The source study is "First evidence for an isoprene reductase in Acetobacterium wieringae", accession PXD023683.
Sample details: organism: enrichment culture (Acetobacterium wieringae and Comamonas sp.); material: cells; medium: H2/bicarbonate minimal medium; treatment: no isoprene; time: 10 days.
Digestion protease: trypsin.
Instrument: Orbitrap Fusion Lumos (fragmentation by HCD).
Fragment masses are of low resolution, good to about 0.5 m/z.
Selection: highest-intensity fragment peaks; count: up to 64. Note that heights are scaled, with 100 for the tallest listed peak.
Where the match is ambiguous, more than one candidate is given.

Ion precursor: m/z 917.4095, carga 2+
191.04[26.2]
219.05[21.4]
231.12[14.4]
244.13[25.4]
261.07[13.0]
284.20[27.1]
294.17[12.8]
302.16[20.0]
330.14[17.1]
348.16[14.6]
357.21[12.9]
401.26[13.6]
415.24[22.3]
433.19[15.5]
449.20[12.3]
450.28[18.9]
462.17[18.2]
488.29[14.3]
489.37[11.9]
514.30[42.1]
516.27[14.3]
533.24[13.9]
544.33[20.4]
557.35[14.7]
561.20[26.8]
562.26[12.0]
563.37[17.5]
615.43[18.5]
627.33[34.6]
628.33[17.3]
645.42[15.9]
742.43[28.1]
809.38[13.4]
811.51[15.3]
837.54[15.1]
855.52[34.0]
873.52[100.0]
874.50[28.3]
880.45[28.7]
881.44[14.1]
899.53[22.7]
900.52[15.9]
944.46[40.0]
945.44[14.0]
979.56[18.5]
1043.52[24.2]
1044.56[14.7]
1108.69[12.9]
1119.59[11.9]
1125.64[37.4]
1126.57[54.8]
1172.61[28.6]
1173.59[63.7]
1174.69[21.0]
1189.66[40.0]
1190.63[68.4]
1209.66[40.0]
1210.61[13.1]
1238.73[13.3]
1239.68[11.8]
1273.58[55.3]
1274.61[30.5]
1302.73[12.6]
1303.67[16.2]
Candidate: SMENVTEVAMDLGYM(ox)K (confidence 99%)
Modifications: oxidation on M15 | Matched intensity: 43% | Bonds covered: 12 of 15 | Residues the ladder does not order: S1-M2, G13-Y14, M15-K16
Fragment matches: 191.04 -> a2+ | 219.05 -> b2+ | 294.17 -> y2+ | 330.14 -> b3-H2O+ | 348.16 -> b3+ | 462.17 -> b4+ | 514.30 -> y4+ | 533.24 -> a5+ | 544.33 -> b5-NH3+ | 561.20 -> b5+ | 562.26 -> b5+ iso1 | 627.33 -> y5+ | 628.33 -> y5+ iso1 | 742.43 -> y6+ | 873.52 -> y7+ | 874.50 -> y7+ iso1 | 944.46 -> y8+ | 945.44 -> y8+ iso1 | 1043.52 -> y9+ | 1044.56 -> y9+ iso1 | 1172.61 -> y10+ | 1273.58 -> y11+ | 1274.61 -> y11+ iso1 | 1303.67 -> b12-NH3+